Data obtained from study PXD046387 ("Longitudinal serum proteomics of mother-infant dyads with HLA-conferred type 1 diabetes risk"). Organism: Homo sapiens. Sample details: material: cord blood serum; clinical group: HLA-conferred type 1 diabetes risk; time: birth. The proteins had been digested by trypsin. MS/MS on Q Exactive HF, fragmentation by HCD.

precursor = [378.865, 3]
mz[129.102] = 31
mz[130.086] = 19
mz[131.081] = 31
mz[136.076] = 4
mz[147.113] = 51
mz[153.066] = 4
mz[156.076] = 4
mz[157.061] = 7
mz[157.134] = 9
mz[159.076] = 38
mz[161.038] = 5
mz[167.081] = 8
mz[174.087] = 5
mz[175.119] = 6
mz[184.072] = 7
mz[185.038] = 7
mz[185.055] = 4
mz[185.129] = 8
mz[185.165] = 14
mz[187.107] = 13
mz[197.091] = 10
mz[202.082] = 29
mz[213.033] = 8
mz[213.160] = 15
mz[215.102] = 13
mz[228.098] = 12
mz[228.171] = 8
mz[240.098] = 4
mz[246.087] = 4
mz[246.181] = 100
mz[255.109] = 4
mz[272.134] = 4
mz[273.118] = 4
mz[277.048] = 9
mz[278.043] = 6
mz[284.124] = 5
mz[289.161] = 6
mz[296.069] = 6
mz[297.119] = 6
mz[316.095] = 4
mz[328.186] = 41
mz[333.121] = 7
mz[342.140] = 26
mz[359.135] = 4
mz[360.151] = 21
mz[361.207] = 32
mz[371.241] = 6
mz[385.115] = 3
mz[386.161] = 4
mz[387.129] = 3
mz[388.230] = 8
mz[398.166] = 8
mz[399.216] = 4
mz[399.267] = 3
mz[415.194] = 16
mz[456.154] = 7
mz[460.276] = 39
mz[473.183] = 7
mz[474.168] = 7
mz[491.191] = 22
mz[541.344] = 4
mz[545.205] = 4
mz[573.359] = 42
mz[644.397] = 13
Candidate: SASNMAIVDVK, 99%
Molecular formula: C47H83N13O17S
Monoisotopic mass: 1133.5751 Da
Bonds covered: 8 of 10
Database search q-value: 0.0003
Taxon: Homo sapiens
Neutral mass: 1133.573 Da
Order not fixed by the main ion series: S1-A2, S3-N4
Fragment assignments: 129.102 y1-H2O | 130.086 y1-NH3 | 131.081 a2 | 147.113 y1 | 157.134 AI-CO internal | 159.076 b2 | 174.087 SN-CO internal | 184.072 SN-H2O internal | 185.129 AI internal | 185.165 IV-CO internal | 187.107 VD-CO internal | 202.082 SN internal | 213.160 IV internal | 215.102 VD internal | 228.098 b3-H2O | 228.171 y2-H2O | 246.181 y2 | 255.109 ASN-H2O internal | 273.118 ASN internal | 328.186 IVD internal | 333.121 SNM internal | 342.140 b4-H2O | 360.151 b4 | 361.207 y3 | 460.276 y4 | 473.183 b5-H2O | 474.168 b5-NH3 | 491.191 b5 | 545.205 b6-NH3 | 573.359 y5 | 644.397 y6